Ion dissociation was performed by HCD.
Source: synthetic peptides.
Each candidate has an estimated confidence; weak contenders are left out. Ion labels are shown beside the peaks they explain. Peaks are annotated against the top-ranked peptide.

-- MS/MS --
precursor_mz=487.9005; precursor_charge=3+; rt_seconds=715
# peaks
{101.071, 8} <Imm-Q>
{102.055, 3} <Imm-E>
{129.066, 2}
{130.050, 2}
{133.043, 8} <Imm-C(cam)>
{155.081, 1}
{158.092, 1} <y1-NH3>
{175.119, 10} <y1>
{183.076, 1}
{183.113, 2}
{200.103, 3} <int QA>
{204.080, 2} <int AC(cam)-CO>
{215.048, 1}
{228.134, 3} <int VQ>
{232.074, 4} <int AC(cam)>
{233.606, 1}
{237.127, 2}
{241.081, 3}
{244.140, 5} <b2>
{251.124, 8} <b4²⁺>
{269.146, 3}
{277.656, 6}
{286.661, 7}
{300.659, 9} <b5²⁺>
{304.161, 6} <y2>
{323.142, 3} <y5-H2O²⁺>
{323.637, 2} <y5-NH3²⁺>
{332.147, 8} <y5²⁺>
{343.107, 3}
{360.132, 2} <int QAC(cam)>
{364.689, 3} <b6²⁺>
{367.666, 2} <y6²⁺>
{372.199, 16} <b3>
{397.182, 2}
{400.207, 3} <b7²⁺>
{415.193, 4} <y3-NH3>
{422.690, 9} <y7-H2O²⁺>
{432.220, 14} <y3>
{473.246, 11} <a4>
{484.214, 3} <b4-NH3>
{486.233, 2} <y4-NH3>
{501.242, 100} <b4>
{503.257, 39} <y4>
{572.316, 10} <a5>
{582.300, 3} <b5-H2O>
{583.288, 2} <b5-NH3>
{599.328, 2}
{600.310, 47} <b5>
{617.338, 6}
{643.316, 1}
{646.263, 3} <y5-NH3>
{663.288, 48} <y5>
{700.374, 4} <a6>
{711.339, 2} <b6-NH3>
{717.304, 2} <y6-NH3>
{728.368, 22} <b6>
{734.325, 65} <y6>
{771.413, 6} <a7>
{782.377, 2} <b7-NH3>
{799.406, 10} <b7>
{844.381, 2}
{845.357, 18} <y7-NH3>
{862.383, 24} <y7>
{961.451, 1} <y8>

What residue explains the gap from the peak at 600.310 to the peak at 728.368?
Gap of 128.058 observed, consistent with residue mass 128.059 for glutamine (Q).

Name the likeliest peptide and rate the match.
- RSQEVQAC(cam)AQER, probability 99%

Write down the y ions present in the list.
y1, y2, y3, y4, y5, y6, y7 and y8.

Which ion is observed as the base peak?
m/z 501.242, ion b4, the first 4 residues (RSQE), charge 1+.